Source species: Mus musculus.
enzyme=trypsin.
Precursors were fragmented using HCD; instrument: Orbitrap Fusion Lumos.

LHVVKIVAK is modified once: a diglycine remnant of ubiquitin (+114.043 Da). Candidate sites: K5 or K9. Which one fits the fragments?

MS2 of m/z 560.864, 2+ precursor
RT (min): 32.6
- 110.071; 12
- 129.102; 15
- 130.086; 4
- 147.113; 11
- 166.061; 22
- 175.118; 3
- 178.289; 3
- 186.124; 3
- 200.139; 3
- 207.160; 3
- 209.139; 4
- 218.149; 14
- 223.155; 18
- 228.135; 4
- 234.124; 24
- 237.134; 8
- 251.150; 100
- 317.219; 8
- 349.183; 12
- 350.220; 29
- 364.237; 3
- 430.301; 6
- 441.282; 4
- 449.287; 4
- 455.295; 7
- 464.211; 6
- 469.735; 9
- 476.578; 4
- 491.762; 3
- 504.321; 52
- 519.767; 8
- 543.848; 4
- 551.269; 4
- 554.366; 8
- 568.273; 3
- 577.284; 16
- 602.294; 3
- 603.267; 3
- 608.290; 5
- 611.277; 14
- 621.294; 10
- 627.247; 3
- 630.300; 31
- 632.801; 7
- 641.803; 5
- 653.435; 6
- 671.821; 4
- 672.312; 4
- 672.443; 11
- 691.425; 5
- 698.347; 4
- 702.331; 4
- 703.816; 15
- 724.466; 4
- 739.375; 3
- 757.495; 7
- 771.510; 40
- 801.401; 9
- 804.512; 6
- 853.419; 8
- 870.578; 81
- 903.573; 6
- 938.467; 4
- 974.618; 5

The ions y1 at 147.113, y2 at 218.149 and y3 at 317.219 fit K5 and not K9. Site = K5; peptide = LHVVK(+114.04)IVAK.

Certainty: near certain, 99%
Peak assignments:
m/z 147.11: y1
m/z 218.15: y2
m/z 317.22: y3
m/z 430.30: y4
m/z 672.44: y5
m/z 771.51: y6
m/z 870.58: y7
m/z 504.32: y8++
m/z 251.15: b2
m/z 350.22: b3
m/z 449.29: b4
m/z 691.43: b5
m/z 804.51: b6
m/z 903.57: b7
m/z 974.62: b8
m/z 129.10: y1-H2O
m/z 130.09: y1-NH3
m/z 200.14: y2-H2O
m/z 223.16: a2
m/z 209.14: int. HV-CO
m/z 237.13: int. HV
m/z 441.28: int. VVK(+114.04)
m/z 455.30: int. VK(+114.04)I
m/z 554.37: int. VVK(+114.04)I
m/z 110.07: imm. H